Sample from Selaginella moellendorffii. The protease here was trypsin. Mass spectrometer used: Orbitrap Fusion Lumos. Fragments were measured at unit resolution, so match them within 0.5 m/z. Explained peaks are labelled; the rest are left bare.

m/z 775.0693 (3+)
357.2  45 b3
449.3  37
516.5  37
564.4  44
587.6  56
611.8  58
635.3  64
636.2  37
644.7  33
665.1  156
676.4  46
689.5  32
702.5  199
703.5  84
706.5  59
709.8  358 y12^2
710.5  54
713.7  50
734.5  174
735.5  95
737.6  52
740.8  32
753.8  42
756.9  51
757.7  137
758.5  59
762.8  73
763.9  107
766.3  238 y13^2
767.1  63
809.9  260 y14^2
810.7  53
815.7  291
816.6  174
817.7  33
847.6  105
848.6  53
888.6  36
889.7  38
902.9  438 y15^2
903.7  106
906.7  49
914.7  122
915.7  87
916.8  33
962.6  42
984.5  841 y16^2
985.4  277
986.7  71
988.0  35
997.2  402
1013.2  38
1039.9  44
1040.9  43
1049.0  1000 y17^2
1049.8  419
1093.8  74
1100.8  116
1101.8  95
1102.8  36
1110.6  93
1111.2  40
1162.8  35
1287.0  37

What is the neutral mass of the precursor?
Using (m/z − 1.00728) × 3, the mass is 2322.186 Da.

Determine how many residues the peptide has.
The peptide has 19 residues.

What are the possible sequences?
NLEYWSLPVKPYGFWQAPK
Estimated probability: 99%

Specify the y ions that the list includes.
y12, y13, y14, y15, y16 and y17.